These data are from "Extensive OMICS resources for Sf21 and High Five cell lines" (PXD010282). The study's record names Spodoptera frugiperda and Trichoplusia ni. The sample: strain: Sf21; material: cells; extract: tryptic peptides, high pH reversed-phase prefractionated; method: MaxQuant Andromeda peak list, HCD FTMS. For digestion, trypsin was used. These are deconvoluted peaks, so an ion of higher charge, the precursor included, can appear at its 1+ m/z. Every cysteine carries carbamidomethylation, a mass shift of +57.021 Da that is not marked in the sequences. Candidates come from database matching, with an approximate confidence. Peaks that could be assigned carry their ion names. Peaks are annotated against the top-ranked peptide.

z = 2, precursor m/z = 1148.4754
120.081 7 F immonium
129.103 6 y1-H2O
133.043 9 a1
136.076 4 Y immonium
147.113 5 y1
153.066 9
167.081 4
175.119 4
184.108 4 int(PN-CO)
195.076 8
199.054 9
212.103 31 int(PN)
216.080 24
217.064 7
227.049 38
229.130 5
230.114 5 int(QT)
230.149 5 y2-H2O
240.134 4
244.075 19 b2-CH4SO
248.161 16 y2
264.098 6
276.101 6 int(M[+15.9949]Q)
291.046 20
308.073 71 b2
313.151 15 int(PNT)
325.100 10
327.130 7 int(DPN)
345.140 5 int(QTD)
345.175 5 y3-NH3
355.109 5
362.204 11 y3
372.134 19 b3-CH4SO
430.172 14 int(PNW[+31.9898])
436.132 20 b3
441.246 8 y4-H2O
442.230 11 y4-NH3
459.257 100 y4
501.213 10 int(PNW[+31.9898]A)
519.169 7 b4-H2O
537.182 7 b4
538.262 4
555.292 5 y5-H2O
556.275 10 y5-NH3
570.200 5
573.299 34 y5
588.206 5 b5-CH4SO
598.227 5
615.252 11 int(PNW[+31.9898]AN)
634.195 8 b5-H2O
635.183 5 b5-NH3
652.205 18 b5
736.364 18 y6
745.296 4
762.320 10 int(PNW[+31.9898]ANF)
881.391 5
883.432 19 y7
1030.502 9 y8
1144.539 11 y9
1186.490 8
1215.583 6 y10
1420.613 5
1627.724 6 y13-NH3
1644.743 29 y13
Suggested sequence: CM[+15.9949]QTDPNW[+31.9898]ANFFYNPNTK (probable)
Modified residues: oxidation on M2 and dioxidation on W8
Formula: C100H138N26O33S2
Monoisotopic mass: 2294.9361 Da
Intensity explained: 77%
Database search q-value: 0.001